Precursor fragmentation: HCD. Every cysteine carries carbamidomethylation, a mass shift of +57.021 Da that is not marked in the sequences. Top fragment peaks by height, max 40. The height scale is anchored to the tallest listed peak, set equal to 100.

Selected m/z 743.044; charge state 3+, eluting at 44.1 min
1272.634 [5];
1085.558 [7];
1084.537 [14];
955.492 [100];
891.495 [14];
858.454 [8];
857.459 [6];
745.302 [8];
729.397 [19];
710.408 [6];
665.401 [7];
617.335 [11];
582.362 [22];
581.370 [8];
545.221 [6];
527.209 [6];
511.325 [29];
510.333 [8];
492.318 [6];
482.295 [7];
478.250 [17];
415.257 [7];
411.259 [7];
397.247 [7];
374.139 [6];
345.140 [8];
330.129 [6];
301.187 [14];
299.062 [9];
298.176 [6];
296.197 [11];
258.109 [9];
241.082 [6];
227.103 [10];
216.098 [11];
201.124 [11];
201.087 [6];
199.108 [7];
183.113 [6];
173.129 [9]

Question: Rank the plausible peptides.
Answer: VTLTLAEEASQEPEM[Oxidation]APLGPK, very strong, 99%

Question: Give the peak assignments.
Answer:
y9 955.492
y5 511.325
y6 582.362
y7 729.397
y9++ 478.250
y10 1084.537
y9-CH4SO 891.495
y3 301.187
b2 201.124
internal-SQ 216.098
b3-H2O 296.197
internal-EP 227.103
internal-QE 258.109
a2 173.129
b5-H2O 510.333
b6-H2O 581.370
internal-SQE 345.140
b4 415.257
b4-H2O 397.247
internal-EP-CO 199.108
y7-CH4SO 665.401
internal-AEE 330.129
b7-H2O 710.408
b2-H2O 183.113
b8 857.459
internal-AE 201.087
internal-PEM[Oxidation] 374.139
b12 1272.634

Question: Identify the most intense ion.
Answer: The peak at m/z 955.492 belongs to y9, i.e. the last 9 residues (PEMAPLGPK), charge 1+.

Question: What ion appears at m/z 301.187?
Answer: You are looking at y3 at m/z 301.187, which corresponds to the last 3 residues (GPK), charge 1+.

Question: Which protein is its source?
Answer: Amyloid beta precursor protein binding family B member 1 (APBB1, O00213), residues 91 to 111.

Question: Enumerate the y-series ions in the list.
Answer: y3, y5, y6, y7, y9 and y10.